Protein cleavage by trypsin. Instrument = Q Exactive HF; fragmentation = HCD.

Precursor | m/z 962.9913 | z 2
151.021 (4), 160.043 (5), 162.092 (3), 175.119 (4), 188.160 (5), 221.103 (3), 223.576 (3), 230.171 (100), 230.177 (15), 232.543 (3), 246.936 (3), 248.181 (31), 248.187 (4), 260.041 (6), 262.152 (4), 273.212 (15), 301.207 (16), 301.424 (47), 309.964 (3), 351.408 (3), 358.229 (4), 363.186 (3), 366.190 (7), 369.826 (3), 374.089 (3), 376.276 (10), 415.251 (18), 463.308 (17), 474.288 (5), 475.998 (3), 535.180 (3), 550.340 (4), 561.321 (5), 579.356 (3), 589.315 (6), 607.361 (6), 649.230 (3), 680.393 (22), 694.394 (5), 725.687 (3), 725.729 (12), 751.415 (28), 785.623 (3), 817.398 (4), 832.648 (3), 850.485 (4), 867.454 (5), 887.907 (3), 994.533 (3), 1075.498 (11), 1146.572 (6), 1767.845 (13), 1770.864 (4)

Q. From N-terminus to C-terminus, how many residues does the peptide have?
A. It has 19 residues.

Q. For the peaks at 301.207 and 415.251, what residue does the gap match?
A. Subtraction gives 114.044, which matches the residue mass of asparagine (N) (114.043).

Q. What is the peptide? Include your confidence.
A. (+229.16)-ANSSGGGGGGGSVGSGSSK(+229.16)
Confidence in the match: firm, 99%

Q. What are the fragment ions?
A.
| m/z | ion |
|---|---|
| 230.171 | intact tag |
| 273.212 | a1 |
| 301.207 | b1 |
| 376.276 | y1 |
| 415.251 | b2 |
| 463.308 | y2 |
| 474.288 | a3 |
| 550.340 | y3 |
| 561.321 | a4 |
| 589.315 | b4 |
| 607.361 | y4 |
| 694.394 | y5 |
| 751.415 | y6 |
| 817.398 | b8 |
| 850.485 | y7 |
| 994.533 | y9 |
| 1075.498 | b12 |